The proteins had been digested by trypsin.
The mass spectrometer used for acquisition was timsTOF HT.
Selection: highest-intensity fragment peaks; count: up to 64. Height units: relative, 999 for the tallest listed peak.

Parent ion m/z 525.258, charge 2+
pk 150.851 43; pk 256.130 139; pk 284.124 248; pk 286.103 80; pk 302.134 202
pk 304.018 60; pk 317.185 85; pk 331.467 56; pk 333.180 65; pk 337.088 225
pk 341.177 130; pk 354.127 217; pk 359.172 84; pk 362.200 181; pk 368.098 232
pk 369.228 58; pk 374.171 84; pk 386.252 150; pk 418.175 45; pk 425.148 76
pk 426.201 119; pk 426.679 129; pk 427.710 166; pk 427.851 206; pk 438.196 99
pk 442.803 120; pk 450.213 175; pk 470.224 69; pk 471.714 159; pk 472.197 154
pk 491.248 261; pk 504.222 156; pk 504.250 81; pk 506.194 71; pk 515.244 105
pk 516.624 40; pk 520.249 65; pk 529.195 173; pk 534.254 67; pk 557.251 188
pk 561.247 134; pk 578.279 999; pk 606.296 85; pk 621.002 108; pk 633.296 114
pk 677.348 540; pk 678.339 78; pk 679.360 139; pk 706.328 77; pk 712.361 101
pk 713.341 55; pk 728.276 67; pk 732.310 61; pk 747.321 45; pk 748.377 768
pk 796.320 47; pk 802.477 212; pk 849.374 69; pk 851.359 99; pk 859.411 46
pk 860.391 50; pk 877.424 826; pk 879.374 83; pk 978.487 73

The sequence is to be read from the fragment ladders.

From precursor m/z 525.258 and charge 2+, the neutral mass comes to 1048.501 Da.

y ladder as read from the C-terminus, with water plus a proton (19.018) as the base:
y 362.200: +343.182 = a gap (residues unknown)
y 491.248: +129.048 = E
y 578.279: +87.031 = S
y 677.348: +99.069 = V
y 748.377: +71.029 = A
y 877.424: +129.047 = E
y 978.487: +101.063 = T
Intact peptide (MH+) less the final y ion: 71.02 = A

Partial sequence: ATEAVSE{343.182}.

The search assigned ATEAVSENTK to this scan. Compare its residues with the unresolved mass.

NTK weighs 343.186, for the gap of 343.182.
Whole peptide: calculated 1048.504 Da, measured 1048.501.

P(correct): 0.99
Marked peaks:
* 284.124 = b3-H2O
* 302.134 = b3
* 362.200 = y3
* 491.248 = y4
* 561.247 = y5-NH3
* 578.279 = y5
* 677.348 = y6
* 748.377 = y7
* 859.411 = y8-H2O
* 860.391 = y8-NH3
* 877.424 = y8
* 978.487 = y9